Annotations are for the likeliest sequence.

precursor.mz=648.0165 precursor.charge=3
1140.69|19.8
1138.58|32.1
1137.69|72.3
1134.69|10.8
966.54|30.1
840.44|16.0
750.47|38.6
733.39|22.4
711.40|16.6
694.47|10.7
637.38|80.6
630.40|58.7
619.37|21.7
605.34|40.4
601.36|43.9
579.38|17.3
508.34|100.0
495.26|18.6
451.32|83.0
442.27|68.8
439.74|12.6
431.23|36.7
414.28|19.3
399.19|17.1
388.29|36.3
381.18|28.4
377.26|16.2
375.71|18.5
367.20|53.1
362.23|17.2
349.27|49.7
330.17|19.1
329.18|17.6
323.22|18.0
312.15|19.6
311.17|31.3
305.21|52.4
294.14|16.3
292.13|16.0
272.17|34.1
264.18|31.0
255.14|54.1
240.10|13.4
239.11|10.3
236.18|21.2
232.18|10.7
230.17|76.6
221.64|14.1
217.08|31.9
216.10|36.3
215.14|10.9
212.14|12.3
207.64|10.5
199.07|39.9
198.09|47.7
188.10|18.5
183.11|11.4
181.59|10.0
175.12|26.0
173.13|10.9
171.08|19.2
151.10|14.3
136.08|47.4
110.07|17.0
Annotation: y1 +K[+304.2071] (451.32) | y3 +ME (711.40) | y4 +E (840.44) | b1 +[+304.2071]-H (442.27) | b1++ (221.64) | b2 +Y (605.34) | b3 +Q (733.39) | b3++ (367.20) | b4++ +Q (431.23) | b5++ +Q (495.26) | a1 (414.28) | Imm-H (110.07) | Imm-Y (136.08) | whole tag (305.21)
Top candidate: [+304.2071]-HYQQQIEMEK[+304.2071]
Posterior probability: 0.99
PTMs: a TMTpro tag on the N-terminus and a TMTpro tag on K10
Molecular formula: C73[13C]14H138N18[15N]4O25S
Calculated mass: 1941.0275 Da
Explained intensity: 26%
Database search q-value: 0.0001
Protein: Sushi domain containing 5 (Susd5, G3UW60)
Precursor neutral mass: 1941.028 Da
Residues whose order the peaks leave open: M8-E9

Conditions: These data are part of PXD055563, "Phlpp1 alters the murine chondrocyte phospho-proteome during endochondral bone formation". The sample was obtained from Mus musculus. Sample conditions: material: chondrocytes; extract: total protein (unenriched); fraction: 11. Digestion protease: trypsin. Spectrometer: Orbitrap Fusion Lumos.